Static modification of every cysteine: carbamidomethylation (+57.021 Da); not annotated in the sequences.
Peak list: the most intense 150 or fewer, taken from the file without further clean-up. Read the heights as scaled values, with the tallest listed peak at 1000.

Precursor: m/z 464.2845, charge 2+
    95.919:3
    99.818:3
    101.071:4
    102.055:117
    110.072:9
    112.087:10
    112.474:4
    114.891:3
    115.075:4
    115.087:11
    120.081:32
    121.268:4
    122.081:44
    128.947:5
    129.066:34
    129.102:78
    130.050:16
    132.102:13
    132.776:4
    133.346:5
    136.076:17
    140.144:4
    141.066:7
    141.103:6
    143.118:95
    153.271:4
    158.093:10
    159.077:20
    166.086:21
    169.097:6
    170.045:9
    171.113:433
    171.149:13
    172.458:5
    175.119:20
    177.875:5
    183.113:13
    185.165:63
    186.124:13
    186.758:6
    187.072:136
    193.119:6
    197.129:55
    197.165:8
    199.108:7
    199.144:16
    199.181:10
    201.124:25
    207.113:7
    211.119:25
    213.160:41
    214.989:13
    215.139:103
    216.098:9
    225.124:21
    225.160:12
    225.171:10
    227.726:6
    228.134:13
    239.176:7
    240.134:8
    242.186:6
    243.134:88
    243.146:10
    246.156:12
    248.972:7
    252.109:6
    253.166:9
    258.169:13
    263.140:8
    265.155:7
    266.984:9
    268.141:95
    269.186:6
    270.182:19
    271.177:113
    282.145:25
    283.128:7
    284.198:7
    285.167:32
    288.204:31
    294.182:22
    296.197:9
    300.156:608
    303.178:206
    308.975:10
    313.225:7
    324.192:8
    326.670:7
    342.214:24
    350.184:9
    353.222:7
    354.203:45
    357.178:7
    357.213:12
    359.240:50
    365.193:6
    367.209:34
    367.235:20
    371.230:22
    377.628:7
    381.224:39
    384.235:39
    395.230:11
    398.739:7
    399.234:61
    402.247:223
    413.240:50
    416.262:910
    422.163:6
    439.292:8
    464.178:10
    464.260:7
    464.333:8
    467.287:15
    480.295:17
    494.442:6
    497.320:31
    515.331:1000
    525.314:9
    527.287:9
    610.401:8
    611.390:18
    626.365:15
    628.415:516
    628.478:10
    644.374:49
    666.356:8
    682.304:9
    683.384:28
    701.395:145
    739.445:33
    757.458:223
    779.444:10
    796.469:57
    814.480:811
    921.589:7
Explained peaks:
y1 132.102
y2 288.204
y3 359.240
y4 416.262
y5 515.331
y5 2+ 258.169
y6 628.415
y7 757.458
y8 814.480
b2 171.113
b3 300.156
b4 413.240
b8 796.469
b8 2+ 398.739
y2-NH3 271.177
y3-NH3 342.214
y4-NH3 399.234
y6-NH3 611.390
y7-H2O 739.445
b3-H2O 282.145
b4-H2O 395.230
b8-NH3 779.444
a2 143.118
GA-CO internal 101.071
GA internal 129.066
GE-CO internal 159.077
LV-CO internal 185.165
GE internal 187.072
LV internal 213.160
EL-CO internal 215.139
EL-H2O internal 225.124
VGA internal 228.134
EL internal 243.134
LVG internal 270.182
GAR internal 285.167
VGAR internal 384.235
E immonium 102.055
R-NH3 immonium 112.087
Rank 1: LGELVGARL 99%
Modified residues: none; Formula: C41H74N12O12; Intensity explained: 75%; Bonds covered: 8 of 8; From protein: Nop domain-containing protein (nol-58, O45012); Neutral mass: 926.554 Da; Order not shown by the fragments: none

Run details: Taxon: Caenorhabditis elegans. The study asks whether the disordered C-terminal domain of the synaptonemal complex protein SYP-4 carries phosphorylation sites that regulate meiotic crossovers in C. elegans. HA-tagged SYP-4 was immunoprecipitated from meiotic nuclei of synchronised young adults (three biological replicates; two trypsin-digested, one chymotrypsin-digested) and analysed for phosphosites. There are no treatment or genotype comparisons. Conditions of this sample: strain: syp-4::ha(ie29); gfp::cosa-1(meIs8); genotype: HA-tagged SYP-4, GFP-tagged COSA-1; material: meiotic nuclei from germline; time: young adult (48 hours after L1); medium: peptone-enriched nematode growth medium with E. coli OP50; treatment: bait: anti-HA antibody (SYP-4::HA); extract: anti-HA immunoprecipitation, in-gel digestion. For digestion, chymotrypsin was used.